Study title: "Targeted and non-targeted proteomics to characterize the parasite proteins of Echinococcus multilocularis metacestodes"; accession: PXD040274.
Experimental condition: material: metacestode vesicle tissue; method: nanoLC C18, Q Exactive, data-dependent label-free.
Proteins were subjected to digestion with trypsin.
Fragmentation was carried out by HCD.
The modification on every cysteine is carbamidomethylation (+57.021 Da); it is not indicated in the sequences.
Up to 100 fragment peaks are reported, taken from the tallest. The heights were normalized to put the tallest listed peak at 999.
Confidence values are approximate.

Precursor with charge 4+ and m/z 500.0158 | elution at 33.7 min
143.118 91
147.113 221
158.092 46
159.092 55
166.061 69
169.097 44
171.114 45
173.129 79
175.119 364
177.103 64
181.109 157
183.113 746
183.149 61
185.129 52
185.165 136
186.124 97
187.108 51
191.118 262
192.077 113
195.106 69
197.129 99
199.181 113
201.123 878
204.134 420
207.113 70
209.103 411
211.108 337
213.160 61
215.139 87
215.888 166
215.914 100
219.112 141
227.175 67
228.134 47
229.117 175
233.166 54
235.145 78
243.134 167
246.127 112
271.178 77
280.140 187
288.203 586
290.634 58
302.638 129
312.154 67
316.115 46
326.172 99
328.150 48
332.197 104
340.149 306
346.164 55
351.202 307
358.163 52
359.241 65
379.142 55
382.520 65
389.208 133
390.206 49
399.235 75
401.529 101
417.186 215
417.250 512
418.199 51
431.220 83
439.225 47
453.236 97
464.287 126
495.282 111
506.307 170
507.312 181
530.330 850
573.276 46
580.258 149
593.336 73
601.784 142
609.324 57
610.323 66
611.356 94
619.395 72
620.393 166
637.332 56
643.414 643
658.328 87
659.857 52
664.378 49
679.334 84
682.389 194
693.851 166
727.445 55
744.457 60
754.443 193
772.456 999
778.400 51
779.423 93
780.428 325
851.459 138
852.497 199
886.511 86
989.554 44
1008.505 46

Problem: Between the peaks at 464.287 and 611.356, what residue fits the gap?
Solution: Gap: 147.069 | Match: phenylalanine (F) | Residue mass: 147.068

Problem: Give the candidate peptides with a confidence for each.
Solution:
1. AHAHYVVTEHGIAFLFGK: secure, 99%

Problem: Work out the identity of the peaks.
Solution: 147.113 y1; 204.134 y2; 351.202 y3; 464.287 y4; 611.356 y5; 682.389 y6; 852.497 y8; 989.554 y9; 495.282 y9^2; 610.323 y11^2; 659.857 y12^2; 209.103 b2; 280.140 b3; 580.258 b5; 290.634 b5^2; 679.334 b6; 778.400 b7; 573.276 b10^2; 382.520 b10^3; 601.784 b11^2; 401.529 b11^3; 658.328 b12^2; 439.225 b12^3; 693.851 b13^2; 186.124 y2-H2O; 187.108 y2-NH3; 431.220 b8-H2O^2; 181.109 a2; 332.197 internal IAF; 346.164 internal HAH
Looks chimeric with: FACLFIAR, charge 2, m/z 499.27; its peaks: 175.119 y1; 219.112 b2; 359.241 y3; 379.142 b3; 506.307 y4; 619.395 y5; 779.423 y6